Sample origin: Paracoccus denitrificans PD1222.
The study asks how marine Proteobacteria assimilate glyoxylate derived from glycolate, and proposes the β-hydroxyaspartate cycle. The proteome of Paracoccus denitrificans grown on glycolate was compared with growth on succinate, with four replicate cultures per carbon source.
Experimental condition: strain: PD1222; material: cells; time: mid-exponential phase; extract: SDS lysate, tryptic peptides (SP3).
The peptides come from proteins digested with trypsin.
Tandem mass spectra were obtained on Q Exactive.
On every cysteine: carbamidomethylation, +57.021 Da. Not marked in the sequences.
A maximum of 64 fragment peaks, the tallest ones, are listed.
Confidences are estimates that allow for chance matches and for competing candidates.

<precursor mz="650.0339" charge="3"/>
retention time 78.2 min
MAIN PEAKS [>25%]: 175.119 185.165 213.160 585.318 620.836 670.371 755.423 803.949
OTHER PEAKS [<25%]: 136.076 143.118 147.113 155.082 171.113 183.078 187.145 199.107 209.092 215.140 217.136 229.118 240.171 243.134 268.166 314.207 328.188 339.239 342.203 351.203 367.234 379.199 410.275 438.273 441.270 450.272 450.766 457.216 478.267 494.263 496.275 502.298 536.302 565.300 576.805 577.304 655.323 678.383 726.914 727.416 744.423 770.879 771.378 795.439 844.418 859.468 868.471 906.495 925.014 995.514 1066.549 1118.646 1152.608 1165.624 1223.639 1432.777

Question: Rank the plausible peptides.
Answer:
1. VLEPGIVAPGDRLELVDR (99%)

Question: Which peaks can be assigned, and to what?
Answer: 175.119: y1 | 502.298: y4 | 744.423: y6 | 450.766: y7(2+) | 585.318: y10(2+) | 620.836: y11(2+) | 670.371: y12(2+) | 726.914: y13(2+) | 755.423: y14(2+) | 803.949: y15(2+) | 536.302: y15(3+) | 868.471: y16(2+) | 925.014: y17(2+) | 213.160: b2 | 342.203: b3 | 496.275: b5 | 1152.608: y10-NH3 | 576.805: y10-NH3(2+) | 1223.639: y11-NH3 | 795.439: y15-NH3(2+) | 859.468: y16-H2O(2+) | 478.267: b5-H2O | 185.165: a2 | 314.207: a3 | 143.118: internal-GI-CO | 155.082: internal-PG | 171.113: internal-GI | 215.140: internal-LE-CO | 243.134: internal-LE | 268.166: internal-PGI | 328.188: internal-LVD | 367.234: internal-PGIV | 438.273: internal-PGIVA | 577.304: y10-NH3(2+) isotope | 727.416: y13(2+) isotope